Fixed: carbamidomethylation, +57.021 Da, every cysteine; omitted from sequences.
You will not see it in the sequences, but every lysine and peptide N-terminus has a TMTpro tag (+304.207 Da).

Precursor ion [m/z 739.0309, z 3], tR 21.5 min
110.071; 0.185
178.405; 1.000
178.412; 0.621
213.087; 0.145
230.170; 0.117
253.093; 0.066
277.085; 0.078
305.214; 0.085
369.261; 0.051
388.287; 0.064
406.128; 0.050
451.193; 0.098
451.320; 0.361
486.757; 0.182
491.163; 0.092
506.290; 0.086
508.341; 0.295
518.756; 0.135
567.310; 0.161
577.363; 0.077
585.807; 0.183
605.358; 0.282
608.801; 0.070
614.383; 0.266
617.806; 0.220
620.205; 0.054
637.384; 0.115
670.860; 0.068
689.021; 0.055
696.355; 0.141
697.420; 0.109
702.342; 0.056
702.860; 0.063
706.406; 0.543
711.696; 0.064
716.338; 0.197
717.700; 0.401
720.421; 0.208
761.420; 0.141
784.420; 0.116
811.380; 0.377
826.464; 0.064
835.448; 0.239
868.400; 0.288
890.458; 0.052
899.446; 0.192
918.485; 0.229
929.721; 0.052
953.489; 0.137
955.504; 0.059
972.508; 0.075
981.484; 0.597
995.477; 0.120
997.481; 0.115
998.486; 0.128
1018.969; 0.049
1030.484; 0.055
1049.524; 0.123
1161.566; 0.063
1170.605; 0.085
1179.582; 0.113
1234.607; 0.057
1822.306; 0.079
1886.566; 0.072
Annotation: 981.484 -> b6, 717.700 -> precursor-CH4SO+++, 811.380 -> b4, 451.320 -> y1, 508.341 -> y2, 868.400 -> b5, 835.448 -> y5-CH4SO, 617.806 -> y8++, 720.421 -> y4-CH4SO, 716.338 -> b10++, 899.446 -> y5, 110.071 -> H immonium, 585.807 -> y8-CH4SO++, 486.757 -> y6-CH4SO++, 567.310 -> b2, 696.355 -> b3, 953.489 -> a6, 518.756 -> y6++, 784.420 -> y4, 637.384 -> y3, 1179.582 -> b8, 451.193 -> int. PTHD, 305.214 -> whole tag, 1170.605 -> y8-CH4SO, 972.508 -> y6-CH4SO, 608.801 -> y8-H2O++, 670.860 -> y10-CH4SO++, 702.860 -> y10++, 1161.566 -> b8-H2O, 1234.607 -> y8
Candidates, best first:
- FDEN(deam)GLPTHDM(ox)EGK, probability 0.99
Elemental formula: C83[13C]14H149N19[15N]4O33S; Theoretical neutral mass: 2214.0760 Da; Precursor error: -2.3 ppm; Share of listed intensity explained: 51%; Bond coverage: 11 of 13; Source protein: Cysteine--tRNA ligase, cytoplasmic (CARS1, P49589); Residues: 701-714; Residues the ladder does not order: F1-D2, P7-T8

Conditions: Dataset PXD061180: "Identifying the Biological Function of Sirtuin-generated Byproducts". The sample under study is from Homo sapiens. Cleavage enzyme: trypsin. Mass spectrometer Orbitrap Fusion Lumos, fragmentation HCD.